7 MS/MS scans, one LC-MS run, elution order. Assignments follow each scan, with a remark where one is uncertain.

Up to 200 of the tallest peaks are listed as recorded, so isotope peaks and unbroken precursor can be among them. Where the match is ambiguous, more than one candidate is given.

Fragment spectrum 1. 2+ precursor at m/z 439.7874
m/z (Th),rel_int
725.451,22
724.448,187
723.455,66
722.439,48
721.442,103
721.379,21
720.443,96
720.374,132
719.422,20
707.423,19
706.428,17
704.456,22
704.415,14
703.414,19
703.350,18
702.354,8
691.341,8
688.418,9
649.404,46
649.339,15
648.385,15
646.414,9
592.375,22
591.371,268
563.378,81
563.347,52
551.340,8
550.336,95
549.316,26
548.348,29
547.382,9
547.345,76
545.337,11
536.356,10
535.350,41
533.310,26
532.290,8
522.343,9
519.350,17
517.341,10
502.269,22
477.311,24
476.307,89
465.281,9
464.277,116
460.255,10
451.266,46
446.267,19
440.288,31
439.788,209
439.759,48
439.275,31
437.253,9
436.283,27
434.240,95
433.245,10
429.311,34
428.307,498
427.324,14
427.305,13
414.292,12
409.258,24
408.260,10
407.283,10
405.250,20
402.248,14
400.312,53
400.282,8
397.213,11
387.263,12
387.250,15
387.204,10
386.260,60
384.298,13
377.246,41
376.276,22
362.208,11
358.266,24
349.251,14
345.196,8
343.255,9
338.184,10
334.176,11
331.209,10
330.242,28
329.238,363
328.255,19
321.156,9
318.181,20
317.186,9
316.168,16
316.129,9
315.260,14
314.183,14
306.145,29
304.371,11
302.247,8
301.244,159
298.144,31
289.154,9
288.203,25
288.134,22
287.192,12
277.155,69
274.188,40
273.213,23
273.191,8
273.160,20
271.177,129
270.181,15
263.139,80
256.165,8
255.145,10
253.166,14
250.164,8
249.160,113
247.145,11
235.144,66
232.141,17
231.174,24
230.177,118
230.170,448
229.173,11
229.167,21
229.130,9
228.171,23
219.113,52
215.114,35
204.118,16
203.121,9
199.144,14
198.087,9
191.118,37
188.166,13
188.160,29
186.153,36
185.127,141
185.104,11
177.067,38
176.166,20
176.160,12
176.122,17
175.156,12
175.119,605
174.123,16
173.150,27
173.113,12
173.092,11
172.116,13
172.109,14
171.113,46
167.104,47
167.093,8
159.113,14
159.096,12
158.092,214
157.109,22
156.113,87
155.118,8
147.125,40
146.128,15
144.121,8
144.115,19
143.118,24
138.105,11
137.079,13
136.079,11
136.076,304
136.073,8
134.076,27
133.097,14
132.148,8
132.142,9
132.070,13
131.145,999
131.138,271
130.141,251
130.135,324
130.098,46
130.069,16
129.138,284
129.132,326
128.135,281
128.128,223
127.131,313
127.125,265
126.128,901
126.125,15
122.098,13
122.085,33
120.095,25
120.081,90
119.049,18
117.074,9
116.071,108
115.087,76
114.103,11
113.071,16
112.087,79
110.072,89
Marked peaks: no ion series assigned
Matches: unidentified

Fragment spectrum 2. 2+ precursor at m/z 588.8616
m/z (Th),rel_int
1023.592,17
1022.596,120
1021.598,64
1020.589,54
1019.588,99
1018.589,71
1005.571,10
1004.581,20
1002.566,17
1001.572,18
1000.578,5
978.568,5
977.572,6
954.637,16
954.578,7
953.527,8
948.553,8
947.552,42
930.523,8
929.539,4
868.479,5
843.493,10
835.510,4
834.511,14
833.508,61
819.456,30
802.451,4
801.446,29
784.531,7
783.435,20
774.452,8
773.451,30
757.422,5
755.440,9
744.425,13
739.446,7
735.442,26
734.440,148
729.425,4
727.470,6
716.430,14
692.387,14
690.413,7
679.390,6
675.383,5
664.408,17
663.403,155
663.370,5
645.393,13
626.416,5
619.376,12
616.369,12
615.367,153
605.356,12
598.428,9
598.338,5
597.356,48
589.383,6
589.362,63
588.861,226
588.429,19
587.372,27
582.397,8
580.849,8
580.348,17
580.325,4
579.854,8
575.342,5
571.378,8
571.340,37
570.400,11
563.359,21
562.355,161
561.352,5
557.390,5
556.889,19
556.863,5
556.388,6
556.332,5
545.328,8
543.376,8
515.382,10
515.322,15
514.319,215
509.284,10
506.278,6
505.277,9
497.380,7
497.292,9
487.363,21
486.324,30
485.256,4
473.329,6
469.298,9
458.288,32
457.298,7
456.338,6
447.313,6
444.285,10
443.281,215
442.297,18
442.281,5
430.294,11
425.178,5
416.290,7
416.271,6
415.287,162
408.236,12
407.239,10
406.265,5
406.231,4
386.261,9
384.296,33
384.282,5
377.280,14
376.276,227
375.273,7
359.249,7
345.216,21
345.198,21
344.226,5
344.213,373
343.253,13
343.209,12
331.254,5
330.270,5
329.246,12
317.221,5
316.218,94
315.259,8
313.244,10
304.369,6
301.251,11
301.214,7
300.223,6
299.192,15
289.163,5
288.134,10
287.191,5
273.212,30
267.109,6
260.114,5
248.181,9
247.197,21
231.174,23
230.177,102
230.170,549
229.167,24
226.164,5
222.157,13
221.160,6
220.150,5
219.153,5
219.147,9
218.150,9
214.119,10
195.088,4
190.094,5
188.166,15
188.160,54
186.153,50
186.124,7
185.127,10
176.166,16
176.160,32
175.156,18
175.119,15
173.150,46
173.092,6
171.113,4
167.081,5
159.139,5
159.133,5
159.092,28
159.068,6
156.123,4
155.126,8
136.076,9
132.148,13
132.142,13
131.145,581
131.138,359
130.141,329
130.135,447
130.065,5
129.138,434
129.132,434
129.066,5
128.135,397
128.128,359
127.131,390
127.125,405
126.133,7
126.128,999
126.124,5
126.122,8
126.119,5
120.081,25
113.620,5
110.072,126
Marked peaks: no ion series assigned
Matches: no confident match

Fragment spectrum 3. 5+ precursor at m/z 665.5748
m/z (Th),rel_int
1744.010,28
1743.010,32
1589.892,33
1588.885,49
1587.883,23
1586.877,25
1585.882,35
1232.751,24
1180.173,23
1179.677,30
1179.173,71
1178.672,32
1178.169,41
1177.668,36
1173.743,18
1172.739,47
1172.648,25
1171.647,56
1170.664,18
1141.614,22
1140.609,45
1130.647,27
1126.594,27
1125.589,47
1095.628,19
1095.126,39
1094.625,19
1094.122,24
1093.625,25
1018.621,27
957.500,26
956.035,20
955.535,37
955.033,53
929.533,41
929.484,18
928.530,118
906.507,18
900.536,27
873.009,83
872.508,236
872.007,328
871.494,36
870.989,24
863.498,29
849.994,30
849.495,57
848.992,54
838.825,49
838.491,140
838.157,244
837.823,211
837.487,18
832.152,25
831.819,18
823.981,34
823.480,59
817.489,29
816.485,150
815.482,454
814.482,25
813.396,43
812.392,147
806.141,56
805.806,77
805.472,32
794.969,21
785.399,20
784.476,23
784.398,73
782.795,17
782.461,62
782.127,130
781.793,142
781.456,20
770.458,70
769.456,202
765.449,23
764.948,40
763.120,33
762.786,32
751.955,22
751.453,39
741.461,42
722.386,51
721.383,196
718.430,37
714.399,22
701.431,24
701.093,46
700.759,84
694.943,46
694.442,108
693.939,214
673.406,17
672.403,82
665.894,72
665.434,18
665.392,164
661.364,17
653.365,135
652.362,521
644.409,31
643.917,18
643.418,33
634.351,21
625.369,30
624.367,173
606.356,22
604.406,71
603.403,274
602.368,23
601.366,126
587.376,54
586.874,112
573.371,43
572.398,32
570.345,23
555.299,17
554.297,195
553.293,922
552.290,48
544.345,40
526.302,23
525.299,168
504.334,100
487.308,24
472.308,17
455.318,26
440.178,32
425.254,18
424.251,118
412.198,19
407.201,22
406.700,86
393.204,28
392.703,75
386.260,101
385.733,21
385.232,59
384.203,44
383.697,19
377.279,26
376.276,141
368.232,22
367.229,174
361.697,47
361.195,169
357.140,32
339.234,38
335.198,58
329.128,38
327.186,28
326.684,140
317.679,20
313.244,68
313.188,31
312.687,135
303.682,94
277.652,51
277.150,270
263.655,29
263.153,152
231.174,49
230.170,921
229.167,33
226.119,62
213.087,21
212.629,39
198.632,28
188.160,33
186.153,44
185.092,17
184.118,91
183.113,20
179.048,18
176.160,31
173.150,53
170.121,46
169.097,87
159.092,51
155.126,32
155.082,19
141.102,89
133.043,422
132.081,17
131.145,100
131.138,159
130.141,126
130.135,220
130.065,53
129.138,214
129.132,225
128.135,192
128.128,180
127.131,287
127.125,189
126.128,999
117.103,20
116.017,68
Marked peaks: no ion series assigned
Matches: no confident match

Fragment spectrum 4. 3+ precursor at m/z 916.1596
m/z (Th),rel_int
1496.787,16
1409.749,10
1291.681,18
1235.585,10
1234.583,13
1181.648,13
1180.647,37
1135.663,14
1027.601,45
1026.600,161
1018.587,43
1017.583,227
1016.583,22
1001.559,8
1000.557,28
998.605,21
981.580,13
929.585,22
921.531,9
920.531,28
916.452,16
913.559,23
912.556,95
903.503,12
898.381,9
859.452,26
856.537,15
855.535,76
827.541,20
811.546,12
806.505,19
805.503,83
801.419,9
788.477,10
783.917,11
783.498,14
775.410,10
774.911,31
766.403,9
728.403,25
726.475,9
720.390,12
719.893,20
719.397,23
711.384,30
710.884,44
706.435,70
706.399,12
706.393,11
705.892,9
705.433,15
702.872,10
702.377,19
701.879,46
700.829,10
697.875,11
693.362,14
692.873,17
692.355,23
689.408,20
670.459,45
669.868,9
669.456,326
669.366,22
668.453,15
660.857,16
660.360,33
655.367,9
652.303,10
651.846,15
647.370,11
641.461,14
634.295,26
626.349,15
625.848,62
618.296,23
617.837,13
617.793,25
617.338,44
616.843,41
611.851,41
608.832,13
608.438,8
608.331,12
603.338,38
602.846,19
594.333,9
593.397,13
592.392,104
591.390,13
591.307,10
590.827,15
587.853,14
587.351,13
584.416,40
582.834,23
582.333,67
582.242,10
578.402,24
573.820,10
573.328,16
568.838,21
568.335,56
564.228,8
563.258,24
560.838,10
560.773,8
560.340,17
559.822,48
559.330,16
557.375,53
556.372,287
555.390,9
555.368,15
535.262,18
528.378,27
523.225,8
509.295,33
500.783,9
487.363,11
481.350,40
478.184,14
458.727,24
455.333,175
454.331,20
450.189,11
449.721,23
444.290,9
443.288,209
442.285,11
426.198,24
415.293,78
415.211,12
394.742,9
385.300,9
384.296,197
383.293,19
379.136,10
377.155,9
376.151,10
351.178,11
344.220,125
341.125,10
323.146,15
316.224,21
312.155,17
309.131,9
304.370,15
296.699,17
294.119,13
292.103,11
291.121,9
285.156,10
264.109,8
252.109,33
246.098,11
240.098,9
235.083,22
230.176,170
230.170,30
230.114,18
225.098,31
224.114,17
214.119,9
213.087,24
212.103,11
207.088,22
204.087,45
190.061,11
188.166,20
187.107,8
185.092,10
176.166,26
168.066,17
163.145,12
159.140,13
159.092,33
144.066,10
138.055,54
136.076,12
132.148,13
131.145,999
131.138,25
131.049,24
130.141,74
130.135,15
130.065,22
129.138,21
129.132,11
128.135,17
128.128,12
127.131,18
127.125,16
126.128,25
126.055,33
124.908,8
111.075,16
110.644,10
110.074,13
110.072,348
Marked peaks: no ion series assigned
Matches: unassigned

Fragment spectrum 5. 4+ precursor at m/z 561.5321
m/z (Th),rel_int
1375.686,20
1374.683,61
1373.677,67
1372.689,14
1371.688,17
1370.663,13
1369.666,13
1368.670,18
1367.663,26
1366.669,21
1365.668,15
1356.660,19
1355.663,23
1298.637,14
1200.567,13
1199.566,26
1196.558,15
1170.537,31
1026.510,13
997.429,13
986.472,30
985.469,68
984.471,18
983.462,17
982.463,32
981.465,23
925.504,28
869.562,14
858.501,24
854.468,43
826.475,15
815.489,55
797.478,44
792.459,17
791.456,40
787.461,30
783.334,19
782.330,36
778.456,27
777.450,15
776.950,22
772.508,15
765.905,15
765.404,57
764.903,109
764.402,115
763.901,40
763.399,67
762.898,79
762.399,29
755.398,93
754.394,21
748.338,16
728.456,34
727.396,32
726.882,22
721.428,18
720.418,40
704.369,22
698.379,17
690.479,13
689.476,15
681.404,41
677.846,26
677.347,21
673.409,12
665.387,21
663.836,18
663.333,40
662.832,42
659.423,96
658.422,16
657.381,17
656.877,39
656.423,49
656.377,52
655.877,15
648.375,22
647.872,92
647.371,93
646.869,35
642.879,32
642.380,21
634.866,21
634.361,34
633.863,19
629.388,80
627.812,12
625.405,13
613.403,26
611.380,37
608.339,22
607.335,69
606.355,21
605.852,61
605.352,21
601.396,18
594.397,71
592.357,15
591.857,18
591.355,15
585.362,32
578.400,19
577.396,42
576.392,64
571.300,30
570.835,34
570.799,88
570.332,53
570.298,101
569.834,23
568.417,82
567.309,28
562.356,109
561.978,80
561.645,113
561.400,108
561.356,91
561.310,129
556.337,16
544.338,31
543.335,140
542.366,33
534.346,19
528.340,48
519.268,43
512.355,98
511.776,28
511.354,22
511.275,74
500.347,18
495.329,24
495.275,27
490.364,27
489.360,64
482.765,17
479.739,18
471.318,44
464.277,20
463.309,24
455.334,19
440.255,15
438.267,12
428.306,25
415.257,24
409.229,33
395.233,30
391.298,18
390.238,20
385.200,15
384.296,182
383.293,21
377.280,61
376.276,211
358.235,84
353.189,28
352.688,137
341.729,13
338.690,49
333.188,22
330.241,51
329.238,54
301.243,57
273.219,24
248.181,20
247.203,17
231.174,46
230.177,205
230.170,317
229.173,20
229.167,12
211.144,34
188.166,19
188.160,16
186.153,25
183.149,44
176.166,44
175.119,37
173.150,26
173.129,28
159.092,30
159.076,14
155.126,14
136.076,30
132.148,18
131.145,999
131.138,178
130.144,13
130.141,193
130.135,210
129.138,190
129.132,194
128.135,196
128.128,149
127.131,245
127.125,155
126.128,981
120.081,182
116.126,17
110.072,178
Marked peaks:
* 110.07 = immonium H
* 120.08 = immonium F
* 126.13 = reporter ion
* 127.13 = reporter ion
* 127.13 = reporter ion
* 128.13 = reporter ion
* 128.14 = reporter ion
* 129.13 = reporter ion
* 129.14 = reporter ion
* 130.14 = reporter ion
* 130.14 = reporter ion
* 130.14 = reporter ion
* 131.14 = reporter ion
* 131.15 = reporter ion
* 132.15 = reporter ion+i
* 159.09 = immonium W
* 175.12 = y1
* 230.17 = cleaved tag
* 231.17 = cleaved tag+i
* 333.19 = y3
* 352.69 = b4^2
* 353.19 = b4^2+i
* 409.23 = b5^2
* 438.27 = b2
* 482.77 = b6^2
* 511.28 = b7^2
* 511.78 = b7^2+i
* 519.27 = y4
* 567.31 = b3
* 704.37 = b4
* 748.34 = y6
Matches: {"[TMT6plex]-AHEHIFGMVLMNDWSAR": 0.60, "something unlisted": 0.40}

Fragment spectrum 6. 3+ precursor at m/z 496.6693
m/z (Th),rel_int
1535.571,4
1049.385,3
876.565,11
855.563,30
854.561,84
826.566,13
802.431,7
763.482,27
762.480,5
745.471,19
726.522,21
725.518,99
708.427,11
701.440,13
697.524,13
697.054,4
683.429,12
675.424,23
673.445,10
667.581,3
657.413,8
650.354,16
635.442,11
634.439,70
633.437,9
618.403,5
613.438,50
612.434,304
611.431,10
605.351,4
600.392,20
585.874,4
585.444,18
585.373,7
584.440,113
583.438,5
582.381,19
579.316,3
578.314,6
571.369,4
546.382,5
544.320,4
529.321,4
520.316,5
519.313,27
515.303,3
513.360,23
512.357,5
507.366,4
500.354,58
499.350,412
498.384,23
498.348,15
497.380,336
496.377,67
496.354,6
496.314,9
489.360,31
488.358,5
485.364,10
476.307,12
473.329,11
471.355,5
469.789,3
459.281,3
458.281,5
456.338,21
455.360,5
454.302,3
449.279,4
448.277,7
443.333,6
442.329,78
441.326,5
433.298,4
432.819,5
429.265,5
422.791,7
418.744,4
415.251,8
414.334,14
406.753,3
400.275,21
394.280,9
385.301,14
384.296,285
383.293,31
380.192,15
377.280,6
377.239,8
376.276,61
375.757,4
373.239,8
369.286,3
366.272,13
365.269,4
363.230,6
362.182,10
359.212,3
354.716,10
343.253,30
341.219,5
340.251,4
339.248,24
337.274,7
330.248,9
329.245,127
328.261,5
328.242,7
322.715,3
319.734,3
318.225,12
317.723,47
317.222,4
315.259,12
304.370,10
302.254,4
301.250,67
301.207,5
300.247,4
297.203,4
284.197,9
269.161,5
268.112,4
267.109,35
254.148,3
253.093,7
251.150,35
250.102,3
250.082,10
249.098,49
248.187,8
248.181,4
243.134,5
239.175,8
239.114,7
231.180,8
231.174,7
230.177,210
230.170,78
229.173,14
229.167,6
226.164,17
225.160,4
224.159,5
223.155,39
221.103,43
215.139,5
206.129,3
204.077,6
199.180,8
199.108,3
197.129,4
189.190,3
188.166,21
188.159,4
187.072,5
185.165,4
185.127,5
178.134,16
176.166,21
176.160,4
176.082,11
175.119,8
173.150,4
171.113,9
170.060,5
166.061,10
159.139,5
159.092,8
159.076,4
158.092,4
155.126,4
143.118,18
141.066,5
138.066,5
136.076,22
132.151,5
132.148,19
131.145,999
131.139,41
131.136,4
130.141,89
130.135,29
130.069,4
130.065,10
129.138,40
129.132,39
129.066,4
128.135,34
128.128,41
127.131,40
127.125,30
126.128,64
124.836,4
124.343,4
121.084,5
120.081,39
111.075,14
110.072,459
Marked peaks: no ion series assigned
Matches: no reliable match

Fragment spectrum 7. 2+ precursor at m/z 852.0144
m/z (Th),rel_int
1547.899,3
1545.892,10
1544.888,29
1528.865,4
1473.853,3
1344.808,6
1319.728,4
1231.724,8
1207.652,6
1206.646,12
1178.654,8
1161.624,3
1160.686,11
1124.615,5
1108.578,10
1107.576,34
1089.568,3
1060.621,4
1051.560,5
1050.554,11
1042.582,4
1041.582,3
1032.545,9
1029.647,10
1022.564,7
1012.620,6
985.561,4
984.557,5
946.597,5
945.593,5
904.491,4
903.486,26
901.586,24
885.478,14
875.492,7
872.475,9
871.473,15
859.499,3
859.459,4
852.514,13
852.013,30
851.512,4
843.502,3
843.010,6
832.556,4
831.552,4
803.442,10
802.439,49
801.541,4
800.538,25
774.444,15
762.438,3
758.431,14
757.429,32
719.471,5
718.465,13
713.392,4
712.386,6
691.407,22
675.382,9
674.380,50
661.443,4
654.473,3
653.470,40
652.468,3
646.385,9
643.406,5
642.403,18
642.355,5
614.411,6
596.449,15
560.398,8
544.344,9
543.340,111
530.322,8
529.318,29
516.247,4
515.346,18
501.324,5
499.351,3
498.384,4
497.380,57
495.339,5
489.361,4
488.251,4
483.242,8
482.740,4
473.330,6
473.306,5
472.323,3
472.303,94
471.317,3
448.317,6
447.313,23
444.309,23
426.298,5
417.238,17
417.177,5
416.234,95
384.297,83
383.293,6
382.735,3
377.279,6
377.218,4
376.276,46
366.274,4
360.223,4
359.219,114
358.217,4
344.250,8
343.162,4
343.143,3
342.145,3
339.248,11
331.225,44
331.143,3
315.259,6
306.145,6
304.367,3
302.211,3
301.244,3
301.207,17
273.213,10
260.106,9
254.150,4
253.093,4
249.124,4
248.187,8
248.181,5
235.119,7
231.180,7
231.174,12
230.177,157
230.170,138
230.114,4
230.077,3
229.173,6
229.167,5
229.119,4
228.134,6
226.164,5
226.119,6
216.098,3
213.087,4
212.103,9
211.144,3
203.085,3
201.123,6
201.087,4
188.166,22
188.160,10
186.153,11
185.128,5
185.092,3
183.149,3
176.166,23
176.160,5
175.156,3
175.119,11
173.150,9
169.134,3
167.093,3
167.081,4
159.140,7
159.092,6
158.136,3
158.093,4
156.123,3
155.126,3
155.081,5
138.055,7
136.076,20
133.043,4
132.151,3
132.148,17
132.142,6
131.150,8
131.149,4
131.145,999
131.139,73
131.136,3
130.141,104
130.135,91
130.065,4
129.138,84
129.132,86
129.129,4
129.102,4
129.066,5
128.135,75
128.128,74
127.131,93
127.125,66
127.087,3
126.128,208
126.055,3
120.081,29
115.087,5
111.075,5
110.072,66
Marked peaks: no ion series assigned
Matches: unidentified

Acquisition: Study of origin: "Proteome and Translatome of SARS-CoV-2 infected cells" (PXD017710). Source species: Homo sapiens. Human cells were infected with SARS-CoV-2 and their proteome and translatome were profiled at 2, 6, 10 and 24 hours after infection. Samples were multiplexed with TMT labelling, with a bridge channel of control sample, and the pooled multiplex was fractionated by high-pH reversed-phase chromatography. Methanol/chloroform precipitation, urea lysis, LysC/trypsin digestion, C18 SepPak desalting, TMT labelling, pooling, high-pH reversed-phase fractionation (8 fractions); Q Exactive HF. Recorded for this sample: run type: fraction series; material: cells; fraction: 7. Digestion of the proteins employed trypsin. Which instrument and fragmentation? Q Exactive HF and HCD.